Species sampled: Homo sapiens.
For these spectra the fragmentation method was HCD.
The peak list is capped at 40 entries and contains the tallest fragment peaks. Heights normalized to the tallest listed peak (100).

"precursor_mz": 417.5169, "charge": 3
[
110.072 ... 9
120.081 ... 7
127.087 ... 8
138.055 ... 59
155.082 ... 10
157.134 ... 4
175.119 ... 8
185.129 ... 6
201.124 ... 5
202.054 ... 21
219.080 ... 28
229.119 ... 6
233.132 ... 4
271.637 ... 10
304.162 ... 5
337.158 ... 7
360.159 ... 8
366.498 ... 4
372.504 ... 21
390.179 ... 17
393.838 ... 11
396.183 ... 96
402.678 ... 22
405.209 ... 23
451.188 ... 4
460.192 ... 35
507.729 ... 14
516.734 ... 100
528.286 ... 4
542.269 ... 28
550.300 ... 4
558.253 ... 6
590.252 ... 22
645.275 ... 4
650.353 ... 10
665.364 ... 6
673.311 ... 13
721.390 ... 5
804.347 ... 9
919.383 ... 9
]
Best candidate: AM(ox)LDMMHTER, probability 0.99
Modified residues: oxidation on M2
Explained intensity: 73%
Protein match: Receptor-type tyrosine-protein phosphatase alpha (PTPRA, P18433)
Protein positions: 457-466
Taxon: Homo sapiens
Residues the ladder does not order: none
Ions assigned:
  175.119 y1
  304.162 y2
  405.209 y3
  542.269 y4
  271.637 y4^2
  673.311 y5
  337.158 y5^2
  804.347 y6
  402.678 y6^2
  919.383 y7
  460.192 y7^2
  516.734 y8^2
  590.252 y9^2
  393.838 y9^3
  219.080 b2
  451.188 y7-H2O^2
  507.729 y8-H2O^2
  558.253 y9-CH4SO^2
  155.082 b2-CH4SO
  645.275 b6-CH4SO
  396.183 prec-CH4SO^3
  201.124 int. LD-CO
  229.119 int. LD
  360.159 int. LDM
  110.072 H immonium